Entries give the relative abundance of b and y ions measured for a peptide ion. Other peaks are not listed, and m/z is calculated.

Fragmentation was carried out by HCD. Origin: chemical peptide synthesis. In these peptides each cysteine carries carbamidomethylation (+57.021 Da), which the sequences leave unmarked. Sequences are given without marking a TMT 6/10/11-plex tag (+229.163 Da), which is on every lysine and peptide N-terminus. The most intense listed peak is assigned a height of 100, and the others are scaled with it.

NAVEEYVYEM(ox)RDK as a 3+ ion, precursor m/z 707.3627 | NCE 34
-----
344.213 (40) b1
376.276 (80) y1
397.723 (60) y4++
415.250 (40) b2
491.303 (20) y2
514.319 (40) b3
643.361 (60) b4
674.842 (20) y8++
772.404 (100) b5
935.467 (60) b6
1034.536 (20) b7
-----

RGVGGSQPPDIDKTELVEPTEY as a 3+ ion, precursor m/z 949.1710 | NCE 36
-----
182.081 (40) y1
271.684 (1) b3++
300.195 (1) b4++
311.124 (15) y2
328.706 (2) b5++
372.222 (9) b6++
386.271 (20) b1
412.171 (19) y3
436.251 (100) b7++
443.293 (2) b2
484.777 (35) b8++
509.224 (88) y4
533.304 (2) b9++
542.361 (5) b3
590.817 (85) b10++
599.383 (4) b4
638.267 (5) y5
647.359 (5) b11++
656.404 (5) b5
704.873 (24) b12++
743.436 (14) b6
871.495 (70) b7
883.502 (15) b13++
934.026 (10) b14++
968.547 (5) b8
998.547 (88) b15++
1055.089 (64) b16++
1104.623 (41) b17++
1169.144 (46) b18++
1180.627 (26) b10
1293.711 (1) b11
1408.738 (11) b12
-----

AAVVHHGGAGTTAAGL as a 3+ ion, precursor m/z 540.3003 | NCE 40
-----
132.102 (81) y1
189.123 (100) y2
260.160 (11) y3
301.207 (8) b1
354.224 (12) b5++
372.244 (19) b2
422.753 (37) b6++
451.264 (43) b7++
471.313 (51) b3
479.775 (65) b8++
515.293 (61) b9++
543.804 (79) b10++
570.381 (87) b4
594.328 (17) b11++
644.852 (22) b12++
707.440 (77) b5
715.889 (3) b14++
744.399 (1) b15++
844.499 (9) b6
901.521 (1) b7
1029.579 (1) b9
1086.601 (1) b10
-----

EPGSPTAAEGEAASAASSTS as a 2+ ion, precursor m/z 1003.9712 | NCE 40
-----
106.050 (2) y1
207.098 (10) y2
359.213 (100) b1
456.266 (5) b2
513.287 (14) b3
600.319 (86) b4
697.372 (2) b5
798.419 (38) b6
869.457 (70) b7
940.494 (55) b8
1069.536 (30) b9
1126.558 (12) b10
1255.600 (12) b11
1326.637 (6) b12
-----

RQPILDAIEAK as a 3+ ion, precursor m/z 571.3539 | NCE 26
-----
257.669 (5) b2++
288.681 (1) y3++
345.223 (3) y4++
362.737 (6) b4++
376.276 (14) y1
386.271 (2) b1
419.279 (7) b5++
447.313 (32) y2
476.793 (100) b6++
512.311 (29) b7++
514.330 (2) b2
568.853 (34) b8++
576.355 (45) y3
633.374 (26) b9++
668.893 (7) b10++
689.440 (12) y4
724.467 (1) b4
760.477 (38) y5
837.551 (2) b5
875.504 (6) y6
952.578 (3) b6
988.588 (3) y7
1023.615 (6) b7
1136.699 (2) b8
1198.724 (1) y9
-----